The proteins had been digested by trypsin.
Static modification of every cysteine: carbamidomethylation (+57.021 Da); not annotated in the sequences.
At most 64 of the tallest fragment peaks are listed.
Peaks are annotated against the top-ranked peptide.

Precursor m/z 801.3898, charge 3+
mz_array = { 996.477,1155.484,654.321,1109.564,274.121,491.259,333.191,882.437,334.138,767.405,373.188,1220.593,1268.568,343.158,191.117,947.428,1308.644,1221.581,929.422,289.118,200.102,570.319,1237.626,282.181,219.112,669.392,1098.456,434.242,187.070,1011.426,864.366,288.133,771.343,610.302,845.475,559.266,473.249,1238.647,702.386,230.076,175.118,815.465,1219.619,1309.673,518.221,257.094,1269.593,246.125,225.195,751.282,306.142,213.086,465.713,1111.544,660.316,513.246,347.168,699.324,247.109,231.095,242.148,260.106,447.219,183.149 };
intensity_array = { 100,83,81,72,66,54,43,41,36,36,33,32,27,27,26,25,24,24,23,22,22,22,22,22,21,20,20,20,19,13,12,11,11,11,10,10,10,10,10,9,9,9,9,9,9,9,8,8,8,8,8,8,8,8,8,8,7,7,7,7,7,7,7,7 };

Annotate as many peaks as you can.
333.19 [y2 +WK], 434.24 [y3 +T], 491.26 [y4 +G], 654.32 [y5 +Y], 767.41 [y6 +I], 882.44 [y7 +D], 996.48 [y8 +N], 1109.56 [y9 +L], 1237.63 [y10 +Q], 1308.64 [y11 +A], 274.12 [b2 +LC], 373.19 [b3 +V], 559.27 [b4 +W], 660.32 [b5 +T], 947.43 [b8 +ESA], 473.25 [y4-H2O], 1219.62 [y10-H2O], 1220.59 [y10-NH3], 610.30 [y10-H2O++], 771.34 [b6-H2O], 929.42 [b8-H2O], 246.13 [a2], 191.12 [internal-AF-CO], 200.10 [internal-AQ], 213.09 [internal-TE-H2O], 219.11 [internal-AF], 230.08 [internal-ND], 231.10 [internal-TE], 242.15 [internal-QL], 260.11 [internal-CV], 288.13 [internal-WT], 306.14 [internal-SAF], 343.16 [internal-LND], 347.17 [internal-FAQ]

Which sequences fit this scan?
LCVWTESAFAQLNDIYGTWK
Confidence: 0.99

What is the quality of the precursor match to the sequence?
Calculated m/z 801.3877 implies an error of +2.6 ppm.

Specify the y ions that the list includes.
y2, y3, y4, y5, y6, y7, y8, y9, y10 and y11.

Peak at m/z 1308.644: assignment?
What appears at m/z 1308.644 is y11, namely the last 11 residues (AQLNDIYGTWK), charge 1+.